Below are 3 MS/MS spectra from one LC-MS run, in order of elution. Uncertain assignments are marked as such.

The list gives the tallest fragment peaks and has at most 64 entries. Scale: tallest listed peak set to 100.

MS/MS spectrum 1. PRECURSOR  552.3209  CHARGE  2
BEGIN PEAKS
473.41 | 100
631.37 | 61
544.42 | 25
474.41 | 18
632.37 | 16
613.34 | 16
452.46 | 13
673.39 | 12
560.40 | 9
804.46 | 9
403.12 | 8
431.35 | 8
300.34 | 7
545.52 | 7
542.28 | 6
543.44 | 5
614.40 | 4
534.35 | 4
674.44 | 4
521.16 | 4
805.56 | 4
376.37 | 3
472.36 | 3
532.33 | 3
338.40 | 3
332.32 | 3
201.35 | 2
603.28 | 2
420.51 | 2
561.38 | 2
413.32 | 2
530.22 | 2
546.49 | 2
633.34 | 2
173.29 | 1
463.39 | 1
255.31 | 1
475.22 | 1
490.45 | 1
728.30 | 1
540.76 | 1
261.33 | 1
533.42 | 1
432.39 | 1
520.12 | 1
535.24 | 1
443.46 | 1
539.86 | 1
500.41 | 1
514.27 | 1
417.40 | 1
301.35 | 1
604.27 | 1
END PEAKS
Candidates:
  SLVMEAPK[TMT6plex] (99%)
Theoretical neutral mass: 1102.6259 Da
Bond coverage: 6 of 7
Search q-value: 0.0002
Precursor neutral mass: 1102.627 Da
Order not shown by the fragments: S1-L2
Fragment annotation:
376.37: y_1
473.41: y_2
544.42: y_3
673.39: y_4
804.46: y_5
403.12: y_5(2+)
452.46: y_6(2+)
201.35: b_2
300.34: b_3
431.35: b_4
560.40: b_5
631.37: b_6
542.28: b_5-H2O
613.34: b_6-H2O
532.33: a_5
432.39: b_4 M+1
474.41: y_2 M+1
545.52: y_3 M+1
561.38: b_5 M+1
632.37: b_6 M+1
674.44: y_4 M+1
805.56: y_5 M+1

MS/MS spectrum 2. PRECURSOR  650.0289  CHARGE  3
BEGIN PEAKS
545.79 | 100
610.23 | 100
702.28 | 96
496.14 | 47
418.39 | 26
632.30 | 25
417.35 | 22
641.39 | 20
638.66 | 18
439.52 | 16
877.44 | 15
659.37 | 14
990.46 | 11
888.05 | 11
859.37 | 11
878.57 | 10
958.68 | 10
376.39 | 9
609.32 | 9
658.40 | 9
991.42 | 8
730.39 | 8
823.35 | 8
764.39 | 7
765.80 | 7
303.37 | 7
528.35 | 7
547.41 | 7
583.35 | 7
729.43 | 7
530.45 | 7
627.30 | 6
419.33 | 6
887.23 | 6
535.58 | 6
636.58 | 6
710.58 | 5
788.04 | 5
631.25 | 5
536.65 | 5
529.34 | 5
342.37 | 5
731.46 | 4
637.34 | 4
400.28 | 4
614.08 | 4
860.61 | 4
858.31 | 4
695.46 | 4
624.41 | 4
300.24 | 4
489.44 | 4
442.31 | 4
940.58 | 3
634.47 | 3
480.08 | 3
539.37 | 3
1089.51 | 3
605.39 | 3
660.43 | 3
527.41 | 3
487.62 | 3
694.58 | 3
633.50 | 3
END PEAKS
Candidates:
  [TMT6plex]-GVTYNIIVEALQN[Deamidated]QR (55%)
  [TMT6plex]-GVTYNIIVEALQ[Deamidated]NQR (25%)
  [TMT6plex]-GVTYNIIVEALQNQ[Deamidated]R (5%)
Localization is not certain.
Precursor neutral mass: 1947.065 Da
Fragment annotation under the best match:
659.37: y_5
730.39: y_6
859.37: y_7
764.39: b_5
877.44: b_6
990.46: b_7
496.14: b_7(2+)
545.79: b_8(2+)
610.23: b_9(2+)
702.28: b_11(2+)
823.35: b_13(2+)
632.30: b_4-H2O
660.43: y_5 M+1
878.57: b_6 M+1
991.42: b_7 M+1

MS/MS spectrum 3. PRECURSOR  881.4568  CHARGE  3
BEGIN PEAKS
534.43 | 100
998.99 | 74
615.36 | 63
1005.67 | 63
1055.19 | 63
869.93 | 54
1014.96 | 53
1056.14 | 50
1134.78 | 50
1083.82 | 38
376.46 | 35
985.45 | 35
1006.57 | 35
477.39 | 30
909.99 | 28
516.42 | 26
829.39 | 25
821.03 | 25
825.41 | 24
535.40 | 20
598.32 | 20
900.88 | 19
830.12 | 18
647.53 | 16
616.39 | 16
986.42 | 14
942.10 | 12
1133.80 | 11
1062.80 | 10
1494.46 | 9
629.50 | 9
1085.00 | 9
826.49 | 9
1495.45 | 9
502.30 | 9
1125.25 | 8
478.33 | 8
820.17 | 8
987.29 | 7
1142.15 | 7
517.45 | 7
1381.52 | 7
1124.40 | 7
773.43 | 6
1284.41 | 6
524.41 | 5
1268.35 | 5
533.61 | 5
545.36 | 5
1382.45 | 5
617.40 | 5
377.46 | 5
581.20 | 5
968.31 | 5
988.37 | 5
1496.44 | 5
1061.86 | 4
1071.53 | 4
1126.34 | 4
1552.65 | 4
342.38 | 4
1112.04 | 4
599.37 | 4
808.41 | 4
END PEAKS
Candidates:
  NNLC[Carbamidomethyl]LPIC[Carbamidomethyl]PPNIESMEILGTK[TMT6plex] (90%)
Theoretical neutral mass: 2641.3481 Da
Bond coverage: 10 of 20
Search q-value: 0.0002
Precursor neutral mass: 2641.349 Da
Order not shown by the fragments: N1-L3, P6-I7, P9-E16
Fragment annotation:
376.46: y_1
477.39: y_2
534.43: y_3
647.53: y_4
829.39: y_13(2+)
1014.96: y_16(2+)
342.38: b_3
502.30: b_4
615.36: b_5
825.41: b_7
985.45: b_8
942.10: b_16(2+)
1055.19: b_18(2+)
1083.82: b_19(2+)
516.42: y_3-H2O
629.50: y_4-H2O
1005.67: y_16-H2O(2+)
1142.15: y_18-H2O(2+)
598.32: b_5-NH3
808.41: b_7-NH3
1125.25: b_20-H2O(2+)
377.46: y_1 M+1
478.33: y_2 M+1
535.40: y_3 M+1
599.37: b_5-NH3 M+1
616.39: b_5 M+1
826.49: b_7 M+1
986.42: b_8 M+1

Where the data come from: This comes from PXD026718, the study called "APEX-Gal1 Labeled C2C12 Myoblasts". Sampled organism(s): Mus musculus. Digest: trypsin. Instrument and fragmentation method: Orbitrap Fusion, CID. Fragment tolerance: 0.5 m/z.